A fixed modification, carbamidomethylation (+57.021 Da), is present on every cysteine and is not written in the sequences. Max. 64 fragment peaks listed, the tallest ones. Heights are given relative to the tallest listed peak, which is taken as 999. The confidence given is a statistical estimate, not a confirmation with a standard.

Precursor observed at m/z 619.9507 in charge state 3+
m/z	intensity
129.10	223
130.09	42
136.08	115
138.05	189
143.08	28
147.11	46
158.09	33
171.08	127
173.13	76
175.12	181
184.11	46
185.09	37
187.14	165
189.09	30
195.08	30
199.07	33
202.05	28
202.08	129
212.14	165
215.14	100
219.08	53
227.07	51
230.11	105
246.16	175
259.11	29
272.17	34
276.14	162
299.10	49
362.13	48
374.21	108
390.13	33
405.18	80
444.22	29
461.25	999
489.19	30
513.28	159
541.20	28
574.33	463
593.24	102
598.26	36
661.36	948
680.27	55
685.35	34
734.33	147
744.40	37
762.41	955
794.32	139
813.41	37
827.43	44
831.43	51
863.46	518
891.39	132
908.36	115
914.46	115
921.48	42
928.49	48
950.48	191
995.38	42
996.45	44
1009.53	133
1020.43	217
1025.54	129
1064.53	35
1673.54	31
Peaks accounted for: 158.09 -> y1-NH3 | 171.08 -> internal ST-H2O | 175.12 -> y1 | 189.09 -> internal ST | 202.08 -> internal SN | 212.14 -> b2-CH4SO | 219.08 -> internal MS | 246.16 -> y2 | 259.11 -> b2-NH3 | 276.14 -> b2 | 374.21 -> y3 | 405.18 -> b3 | 444.22 -> y4-NH3 | 461.25 -> y4 | 489.19 -> b9-H2O++ | 574.33 -> y5 | 593.24 -> b5 | 661.36 -> y6 | 680.27 -> b6 | 744.40 -> y7-H2O | 762.41 -> y7 | 794.32 -> b7 | 863.46 -> y8 | 908.36 -> b8 | 950.48 -> y9 | 995.38 -> b9 | 1064.53 -> y10
Candidates, best first:
1) M(ox)KEGMSNNSTTSISQAR - very strong
Mods: oxidation on M1
Explained intensity: 67%
Bonds covered: 14 of 16
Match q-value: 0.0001
Taxon: Mus musculus

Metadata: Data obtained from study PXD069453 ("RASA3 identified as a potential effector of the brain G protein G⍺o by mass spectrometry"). Origin (species): Mus musculus. Digestion protease: trypsin. The peptides were measured on Q Exactive Plus.